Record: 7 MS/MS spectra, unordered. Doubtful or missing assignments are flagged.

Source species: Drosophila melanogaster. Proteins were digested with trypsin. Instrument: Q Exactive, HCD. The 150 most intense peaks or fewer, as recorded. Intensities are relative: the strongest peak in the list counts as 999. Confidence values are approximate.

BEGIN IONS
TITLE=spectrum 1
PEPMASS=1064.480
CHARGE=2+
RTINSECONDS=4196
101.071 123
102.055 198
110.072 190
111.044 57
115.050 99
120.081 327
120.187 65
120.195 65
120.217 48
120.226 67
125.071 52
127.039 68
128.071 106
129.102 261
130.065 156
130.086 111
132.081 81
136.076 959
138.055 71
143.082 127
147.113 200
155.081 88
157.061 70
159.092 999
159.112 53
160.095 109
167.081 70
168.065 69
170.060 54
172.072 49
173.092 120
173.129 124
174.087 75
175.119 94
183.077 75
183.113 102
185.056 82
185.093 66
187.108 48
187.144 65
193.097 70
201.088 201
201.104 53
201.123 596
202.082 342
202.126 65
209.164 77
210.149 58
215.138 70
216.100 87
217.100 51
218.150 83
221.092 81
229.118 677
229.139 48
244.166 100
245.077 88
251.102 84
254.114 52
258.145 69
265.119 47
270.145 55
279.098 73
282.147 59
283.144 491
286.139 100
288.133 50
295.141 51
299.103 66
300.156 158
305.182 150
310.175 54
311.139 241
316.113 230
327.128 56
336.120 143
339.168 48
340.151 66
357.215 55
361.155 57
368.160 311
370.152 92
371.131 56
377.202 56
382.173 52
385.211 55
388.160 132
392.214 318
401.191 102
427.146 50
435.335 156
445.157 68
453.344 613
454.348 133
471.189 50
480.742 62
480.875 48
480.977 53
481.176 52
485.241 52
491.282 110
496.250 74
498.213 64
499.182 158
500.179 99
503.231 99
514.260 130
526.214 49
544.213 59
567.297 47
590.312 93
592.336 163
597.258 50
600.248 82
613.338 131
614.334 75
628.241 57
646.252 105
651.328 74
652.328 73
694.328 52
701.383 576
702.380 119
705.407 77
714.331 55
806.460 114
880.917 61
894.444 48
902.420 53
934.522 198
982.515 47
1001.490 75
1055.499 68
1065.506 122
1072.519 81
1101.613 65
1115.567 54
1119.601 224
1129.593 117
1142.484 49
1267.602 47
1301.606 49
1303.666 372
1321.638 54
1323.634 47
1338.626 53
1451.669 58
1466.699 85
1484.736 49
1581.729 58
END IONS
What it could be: unknown

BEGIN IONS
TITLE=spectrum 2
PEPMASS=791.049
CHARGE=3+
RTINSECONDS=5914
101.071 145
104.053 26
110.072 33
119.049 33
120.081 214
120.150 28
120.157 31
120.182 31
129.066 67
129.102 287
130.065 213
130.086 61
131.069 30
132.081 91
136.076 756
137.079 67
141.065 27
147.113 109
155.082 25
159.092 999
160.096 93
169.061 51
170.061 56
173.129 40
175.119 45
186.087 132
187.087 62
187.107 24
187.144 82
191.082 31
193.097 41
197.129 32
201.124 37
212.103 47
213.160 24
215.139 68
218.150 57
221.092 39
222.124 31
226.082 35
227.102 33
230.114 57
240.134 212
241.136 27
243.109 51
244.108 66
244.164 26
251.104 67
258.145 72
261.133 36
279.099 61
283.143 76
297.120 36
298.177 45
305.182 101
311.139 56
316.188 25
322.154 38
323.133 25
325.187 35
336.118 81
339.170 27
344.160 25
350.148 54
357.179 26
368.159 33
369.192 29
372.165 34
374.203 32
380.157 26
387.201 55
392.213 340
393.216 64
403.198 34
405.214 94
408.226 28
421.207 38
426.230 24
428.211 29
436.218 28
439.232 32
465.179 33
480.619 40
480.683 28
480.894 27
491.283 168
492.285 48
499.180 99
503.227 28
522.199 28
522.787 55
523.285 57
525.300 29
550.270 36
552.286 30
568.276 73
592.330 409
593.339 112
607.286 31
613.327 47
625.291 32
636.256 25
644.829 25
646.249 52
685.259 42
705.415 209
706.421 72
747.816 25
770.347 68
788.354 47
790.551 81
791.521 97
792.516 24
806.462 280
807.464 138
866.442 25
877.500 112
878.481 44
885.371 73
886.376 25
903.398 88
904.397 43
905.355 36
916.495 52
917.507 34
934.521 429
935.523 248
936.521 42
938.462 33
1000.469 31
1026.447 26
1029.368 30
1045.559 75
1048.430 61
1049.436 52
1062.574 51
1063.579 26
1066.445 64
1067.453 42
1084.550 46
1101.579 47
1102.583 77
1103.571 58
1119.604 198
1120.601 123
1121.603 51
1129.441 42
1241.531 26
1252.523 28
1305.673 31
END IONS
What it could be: not identified

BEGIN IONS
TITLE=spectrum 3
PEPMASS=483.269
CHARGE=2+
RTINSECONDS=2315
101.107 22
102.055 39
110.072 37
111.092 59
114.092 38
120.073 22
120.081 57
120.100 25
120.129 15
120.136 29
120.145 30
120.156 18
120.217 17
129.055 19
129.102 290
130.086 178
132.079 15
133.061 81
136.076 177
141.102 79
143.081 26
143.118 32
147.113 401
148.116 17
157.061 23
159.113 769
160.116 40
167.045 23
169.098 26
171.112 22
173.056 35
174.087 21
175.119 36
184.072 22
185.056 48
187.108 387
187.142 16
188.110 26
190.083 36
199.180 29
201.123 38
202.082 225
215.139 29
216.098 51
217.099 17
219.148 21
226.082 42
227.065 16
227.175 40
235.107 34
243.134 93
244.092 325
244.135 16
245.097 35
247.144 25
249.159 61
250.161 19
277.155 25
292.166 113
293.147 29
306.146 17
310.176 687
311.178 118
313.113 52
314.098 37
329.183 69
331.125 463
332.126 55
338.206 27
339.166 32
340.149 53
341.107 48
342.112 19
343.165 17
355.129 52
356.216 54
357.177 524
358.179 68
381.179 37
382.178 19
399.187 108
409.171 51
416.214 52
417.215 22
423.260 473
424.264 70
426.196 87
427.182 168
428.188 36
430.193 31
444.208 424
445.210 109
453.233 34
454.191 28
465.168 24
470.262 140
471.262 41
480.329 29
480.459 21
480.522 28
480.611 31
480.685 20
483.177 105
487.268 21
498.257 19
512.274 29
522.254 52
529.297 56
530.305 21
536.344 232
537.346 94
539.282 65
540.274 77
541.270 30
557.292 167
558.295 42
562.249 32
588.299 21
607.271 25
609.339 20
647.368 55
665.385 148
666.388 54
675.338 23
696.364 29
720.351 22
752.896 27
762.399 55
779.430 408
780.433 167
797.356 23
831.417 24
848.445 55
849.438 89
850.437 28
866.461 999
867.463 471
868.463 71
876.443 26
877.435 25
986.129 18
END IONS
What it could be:
* QSIDYLVK | uncertain
Annotation: immonium K = 101.107 | y1-H2O = 129.102 | y1-NH3 = 130.086 | immonium Y = 136.076 | y1 = 147.113 | y1 13C = 148.116 | b2 = 216.098 | b2 13C = 217.099 | y5-H2O²⁺ = 310.176 | b3 = 329.183 | a4 = 416.214 | a4 13C = 417.215 | b4-H2O = 426.196 | b4-NH3 = 427.182 | b4-NH3 13C = 428.188 | b4 = 444.208 | b4 13C = 445.210 | b5 = 607.271 | b6 = 720.351

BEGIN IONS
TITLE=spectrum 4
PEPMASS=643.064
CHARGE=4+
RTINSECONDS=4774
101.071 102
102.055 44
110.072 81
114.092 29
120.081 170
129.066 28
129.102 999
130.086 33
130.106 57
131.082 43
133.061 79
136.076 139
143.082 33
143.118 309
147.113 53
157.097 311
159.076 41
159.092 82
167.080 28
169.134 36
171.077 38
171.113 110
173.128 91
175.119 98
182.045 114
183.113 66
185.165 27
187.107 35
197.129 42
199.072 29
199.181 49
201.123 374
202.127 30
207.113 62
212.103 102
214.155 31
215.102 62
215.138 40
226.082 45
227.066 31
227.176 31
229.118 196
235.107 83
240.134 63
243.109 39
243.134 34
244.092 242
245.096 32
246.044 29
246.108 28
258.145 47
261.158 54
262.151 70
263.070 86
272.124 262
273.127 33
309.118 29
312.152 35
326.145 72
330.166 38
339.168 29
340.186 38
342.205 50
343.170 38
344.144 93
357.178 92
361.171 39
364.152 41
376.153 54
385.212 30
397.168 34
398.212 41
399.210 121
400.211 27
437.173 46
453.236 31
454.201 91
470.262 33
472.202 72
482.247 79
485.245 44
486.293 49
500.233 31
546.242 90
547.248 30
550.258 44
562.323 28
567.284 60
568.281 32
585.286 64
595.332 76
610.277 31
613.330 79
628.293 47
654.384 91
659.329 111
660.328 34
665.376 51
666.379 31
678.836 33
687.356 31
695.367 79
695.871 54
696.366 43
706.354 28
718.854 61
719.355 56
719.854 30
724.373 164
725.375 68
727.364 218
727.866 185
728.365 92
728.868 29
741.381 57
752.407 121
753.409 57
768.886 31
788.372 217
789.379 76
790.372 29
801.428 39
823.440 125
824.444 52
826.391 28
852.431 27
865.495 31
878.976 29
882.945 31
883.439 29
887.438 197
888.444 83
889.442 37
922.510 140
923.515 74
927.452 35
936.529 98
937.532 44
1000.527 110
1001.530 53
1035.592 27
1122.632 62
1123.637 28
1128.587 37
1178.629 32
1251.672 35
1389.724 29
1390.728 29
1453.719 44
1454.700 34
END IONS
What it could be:
* GVDLDQLLDM[+15.9949]PNNQLVELM[+15.9949]HSR | secure
Modified residues: oxidation on M10 and oxidation on M19
Residues whose order the peaks leave open: G1-V2, L8-M10
Annotation: immonium Q = 101.071 | immonium E = 102.055 | immonium H = 110.072 | a2 = 129.102 | a2 13C = 130.106 | b2 = 157.097 | y1 = 175.119 | y2 = 262.151 | b3 = 272.124 | b3 13C = 273.127 | int. PNN = 326.145 | y5²⁺ = 330.166 | int. LLD = 342.205 | int. DLD = 344.144 | int. LDQ = 357.178 | int. LDM[+15.9949] = 376.153 | b4 = 385.212 | y3 = 399.210 | y3 13C = 400.211 | int. PNNQ = 454.201 | int. LDQL = 470.262 | int. DLDQ = 472.202 | y4-CH4SO = 482.247 | y12³⁺ = 485.245 | b5 = 500.233 | y4 = 546.242 | y4 13C = 547.248 | int. PNNQL = 567.284 | y5-CH4SO = 595.332 | b6-H2O = 610.277 | b6 = 628.293 | y5 = 659.329 | y5 13C = 660.328 | y11²⁺ = 678.836 | y12-CH4SO²⁺ = 695.367 | y12-CH4SO²⁺ 13C = 695.871 | y12-NH3²⁺ = 718.854 | y12-NH3²⁺ 13C = 719.355 | y12-NH3²⁺ 13C2 = 719.854 | y6-CH4SO = 724.373 | y6-CH4SO 13C = 725.375 | y12²⁺ = 727.364 | y12²⁺ 13C = 727.866 | y12²⁺ 13C2 = 728.365 | y12²⁺ 13C3 = 728.868 | b7 = 741.381 | y6 = 788.372 | y6 13C = 789.379 | y7-CH4SO = 823.440 | y7-CH4SO 13C = 824.444 | y7 = 887.438 | y7 13C = 888.444 | y7 13C2 = 889.442 | y8-CH4SO = 936.529 | y8-CH4SO 13C = 937.532 | y8 = 1000.527 | y8 13C = 1001.530 | y9 = 1128.587 | y10-CH4SO = 1178.629 | y12-CH4SO = 1389.724 | y12-CH4SO 13C = 1390.728 | y12 = 1453.719

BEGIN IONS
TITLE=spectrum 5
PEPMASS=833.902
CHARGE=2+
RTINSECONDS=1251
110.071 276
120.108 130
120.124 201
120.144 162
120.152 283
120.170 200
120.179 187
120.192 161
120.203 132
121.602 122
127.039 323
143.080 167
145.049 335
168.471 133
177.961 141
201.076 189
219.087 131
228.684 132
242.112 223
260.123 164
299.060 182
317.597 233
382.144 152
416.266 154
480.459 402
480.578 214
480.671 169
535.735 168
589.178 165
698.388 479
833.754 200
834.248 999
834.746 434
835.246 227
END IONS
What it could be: none found

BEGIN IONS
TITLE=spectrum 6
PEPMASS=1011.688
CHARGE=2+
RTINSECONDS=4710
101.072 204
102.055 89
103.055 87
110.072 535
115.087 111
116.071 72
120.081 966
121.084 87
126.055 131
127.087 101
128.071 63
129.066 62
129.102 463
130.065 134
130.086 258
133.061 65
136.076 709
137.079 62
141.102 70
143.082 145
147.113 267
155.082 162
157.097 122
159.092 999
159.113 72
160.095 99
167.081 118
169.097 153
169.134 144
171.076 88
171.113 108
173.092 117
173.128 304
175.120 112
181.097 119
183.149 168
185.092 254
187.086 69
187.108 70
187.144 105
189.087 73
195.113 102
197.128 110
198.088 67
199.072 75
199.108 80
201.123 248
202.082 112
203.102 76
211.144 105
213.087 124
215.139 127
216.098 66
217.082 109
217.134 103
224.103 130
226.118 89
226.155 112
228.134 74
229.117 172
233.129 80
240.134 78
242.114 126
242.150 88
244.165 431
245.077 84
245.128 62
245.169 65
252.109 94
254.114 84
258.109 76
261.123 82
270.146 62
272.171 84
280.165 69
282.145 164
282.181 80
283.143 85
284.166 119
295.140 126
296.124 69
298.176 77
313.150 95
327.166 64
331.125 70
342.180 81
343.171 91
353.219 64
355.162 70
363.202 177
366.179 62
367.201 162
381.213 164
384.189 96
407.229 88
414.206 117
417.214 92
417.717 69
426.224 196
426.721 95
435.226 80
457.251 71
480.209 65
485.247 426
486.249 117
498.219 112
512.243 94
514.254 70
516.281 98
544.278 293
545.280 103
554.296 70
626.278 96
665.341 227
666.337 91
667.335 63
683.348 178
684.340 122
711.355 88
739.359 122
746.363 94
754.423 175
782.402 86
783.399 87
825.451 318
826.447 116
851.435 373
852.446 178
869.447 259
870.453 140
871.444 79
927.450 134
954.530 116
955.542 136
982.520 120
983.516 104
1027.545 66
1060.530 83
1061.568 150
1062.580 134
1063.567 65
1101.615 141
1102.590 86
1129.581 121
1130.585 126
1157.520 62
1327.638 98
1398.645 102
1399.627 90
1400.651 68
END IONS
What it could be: no confident match

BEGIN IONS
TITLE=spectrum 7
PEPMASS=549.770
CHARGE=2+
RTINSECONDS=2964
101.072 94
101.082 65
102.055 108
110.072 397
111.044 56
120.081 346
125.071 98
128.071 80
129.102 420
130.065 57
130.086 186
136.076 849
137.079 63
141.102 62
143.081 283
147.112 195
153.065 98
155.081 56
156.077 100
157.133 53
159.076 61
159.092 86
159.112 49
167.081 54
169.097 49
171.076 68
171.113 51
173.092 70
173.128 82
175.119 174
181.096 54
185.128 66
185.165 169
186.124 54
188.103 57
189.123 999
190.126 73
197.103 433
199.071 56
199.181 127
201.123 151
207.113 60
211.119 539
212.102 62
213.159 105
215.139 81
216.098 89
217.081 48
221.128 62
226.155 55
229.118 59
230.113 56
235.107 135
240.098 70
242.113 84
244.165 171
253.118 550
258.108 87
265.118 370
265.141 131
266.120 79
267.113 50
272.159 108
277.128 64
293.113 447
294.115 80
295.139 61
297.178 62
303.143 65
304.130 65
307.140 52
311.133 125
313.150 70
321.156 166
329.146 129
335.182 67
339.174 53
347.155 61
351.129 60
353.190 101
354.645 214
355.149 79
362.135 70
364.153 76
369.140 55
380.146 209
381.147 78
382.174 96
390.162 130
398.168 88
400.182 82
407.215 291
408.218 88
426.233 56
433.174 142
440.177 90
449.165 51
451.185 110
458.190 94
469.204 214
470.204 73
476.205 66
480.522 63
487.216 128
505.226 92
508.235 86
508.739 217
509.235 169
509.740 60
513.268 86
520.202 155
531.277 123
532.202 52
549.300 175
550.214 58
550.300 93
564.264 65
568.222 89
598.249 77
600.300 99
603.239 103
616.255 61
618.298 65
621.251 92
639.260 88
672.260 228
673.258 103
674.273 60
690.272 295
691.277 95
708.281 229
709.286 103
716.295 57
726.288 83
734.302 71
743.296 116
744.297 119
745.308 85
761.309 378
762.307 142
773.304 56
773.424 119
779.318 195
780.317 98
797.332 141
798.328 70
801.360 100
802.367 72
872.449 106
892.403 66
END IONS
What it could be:
* YESSTASALVA | probable
Modified residues: none
Residues whose order the peaks leave open: Y1-E2, S4-T5, V10-A11
Annotation: immonium E = 102.055 | immonium Y = 136.076 | immonium Y 13C = 137.079 | y2-H2O = 171.113 | y2 = 189.123 | y2 13C = 190.126 | int. ASA-H2O = 212.102 | int. ASA = 230.113 | a2 = 265.118 | a2 13C = 266.120 | int. SAL = 272.159 | b2 = 293.113 | b2 13C = 294.115 | int. SSTA = 347.155 | b3-H2O = 362.135 | b3 = 380.146 | b3 13C = 381.147 | b4-H2O = 449.165 | b5 = 568.222 | b6-H2O = 621.251 | b6 = 639.260 | b7-H2O = 708.281 | b7-H2O 13C = 709.286 | b7 = 726.288 | b8-H2O = 779.318 | b8-H2O 13C = 780.317 | b8 = 797.332 | b9-H2O = 892.403